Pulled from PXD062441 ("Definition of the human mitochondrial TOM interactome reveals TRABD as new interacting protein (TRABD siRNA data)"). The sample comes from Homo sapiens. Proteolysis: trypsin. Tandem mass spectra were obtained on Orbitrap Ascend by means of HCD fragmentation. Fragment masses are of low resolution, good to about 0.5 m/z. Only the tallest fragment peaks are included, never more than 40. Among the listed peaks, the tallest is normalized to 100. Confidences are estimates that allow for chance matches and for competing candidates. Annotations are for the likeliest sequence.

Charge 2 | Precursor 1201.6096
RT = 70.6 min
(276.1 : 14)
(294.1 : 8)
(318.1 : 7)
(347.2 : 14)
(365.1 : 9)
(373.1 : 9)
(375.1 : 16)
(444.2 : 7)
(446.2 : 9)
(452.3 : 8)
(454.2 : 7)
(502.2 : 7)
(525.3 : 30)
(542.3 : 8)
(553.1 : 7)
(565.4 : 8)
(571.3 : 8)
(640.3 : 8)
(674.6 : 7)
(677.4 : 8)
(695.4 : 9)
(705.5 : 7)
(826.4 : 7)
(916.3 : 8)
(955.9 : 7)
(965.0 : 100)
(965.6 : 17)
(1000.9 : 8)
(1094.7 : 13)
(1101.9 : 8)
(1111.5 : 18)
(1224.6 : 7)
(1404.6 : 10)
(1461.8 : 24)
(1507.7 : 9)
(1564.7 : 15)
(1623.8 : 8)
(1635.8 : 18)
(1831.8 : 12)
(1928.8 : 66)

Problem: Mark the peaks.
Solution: 525.3 -> y4, 826.4 -> y6, 1111.5 -> y9, 1224.6 -> y10, 1507.7 -> y12, 1564.7 -> y13, 1635.8 -> y14, 1831.8 -> y16, 916.3 -> y16 2+, 1928.8 -> y17, 965.0 -> y17 2+, 276.1 -> b3, 375.1 -> b4, 571.3 -> b6, 955.9 -> y17-H2O 2+, 553.1 -> b6-H2O, 347.2 -> a4, 446.2 -> a5

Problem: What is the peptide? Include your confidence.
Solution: FAGVVPPVAGPWLGVEWDNPER[Label:13C(6)15N(4)]
ID confidence: almost certain, 99%

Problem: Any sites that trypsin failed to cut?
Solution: No site was missed.

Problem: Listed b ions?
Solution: b3, b4 and b6.

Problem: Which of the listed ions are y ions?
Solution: y4, y6, y9, y10, y12, y13, y14, y16 and y17.